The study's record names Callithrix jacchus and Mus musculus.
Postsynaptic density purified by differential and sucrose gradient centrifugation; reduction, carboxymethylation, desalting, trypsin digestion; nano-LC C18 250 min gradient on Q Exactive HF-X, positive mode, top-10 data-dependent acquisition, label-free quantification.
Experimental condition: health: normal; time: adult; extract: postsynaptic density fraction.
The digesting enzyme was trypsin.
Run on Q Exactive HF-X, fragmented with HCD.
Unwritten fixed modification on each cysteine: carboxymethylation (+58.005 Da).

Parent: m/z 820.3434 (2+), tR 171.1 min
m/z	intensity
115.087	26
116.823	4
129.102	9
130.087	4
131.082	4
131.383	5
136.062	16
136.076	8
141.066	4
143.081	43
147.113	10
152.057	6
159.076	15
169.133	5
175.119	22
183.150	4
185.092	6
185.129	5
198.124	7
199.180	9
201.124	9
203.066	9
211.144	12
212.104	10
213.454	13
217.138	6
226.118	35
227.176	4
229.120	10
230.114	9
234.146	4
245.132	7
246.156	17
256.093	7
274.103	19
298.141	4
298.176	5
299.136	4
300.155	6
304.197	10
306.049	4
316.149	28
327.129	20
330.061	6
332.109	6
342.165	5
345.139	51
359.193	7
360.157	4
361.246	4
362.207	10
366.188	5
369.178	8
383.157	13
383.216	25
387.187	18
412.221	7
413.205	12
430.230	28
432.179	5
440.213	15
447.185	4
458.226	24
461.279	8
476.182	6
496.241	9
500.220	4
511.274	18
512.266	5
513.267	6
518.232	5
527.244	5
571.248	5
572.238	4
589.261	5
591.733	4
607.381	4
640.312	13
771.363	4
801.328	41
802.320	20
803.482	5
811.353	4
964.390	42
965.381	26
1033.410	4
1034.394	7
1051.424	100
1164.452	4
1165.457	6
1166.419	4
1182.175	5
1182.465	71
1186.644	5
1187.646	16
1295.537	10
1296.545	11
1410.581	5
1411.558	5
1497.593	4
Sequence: AASDLMSYCEQHAR - almost certain
Modifications: only the fixed ones
Elemental formula: C66H102N20O25S2
Intensity explained: 66%
Bonds covered: 12 of 13
From protein: Guanine nucleotide-binding protein subunit gamma (GNG7, F6Z244)
Taxon: Callithrix jacchus
Neutral mass: 1638.672 Da
Fragment annotation:
115.09,a2
131.08,int. AS-CO
136.08,Imm-Y
141.07,int. AS-H2O
143.08,b2
159.08,int. AS
175.12,y1
201.12,int. DL-CO
203.07,int. SD
212.10,b3-H2O
217.14,int. LM-CO
229.12,int. DL
230.11,b3
245.13,int. LM
246.16,y2
256.09,int. ASD-H2O
274.10,int. ASD
298.14,int. SDL-H2O
316.15,int. SDL
327.13,b4-H2O
345.14,b4
360.16,int. DLM
366.19,y3-NH3
383.22,y3
387.19,int. ASDL
430.23,a5
440.21,b5-H2O
458.23,b5
511.27,y4
571.25,b6-H2O
589.26,b6
591.73,y9²⁺
640.31,y5
801.33,y6
811.35,precursor-H2O²⁺
964.39,y7
1033.41,y8-H2O
1034.39,y8-NH3
1051.42,y8
1164.45,y9-H2O
1165.46,y9-NH3
1182.47,y9
1295.54,y10
1296.55,y10 M+1
1410.58,y11
1497.59,y12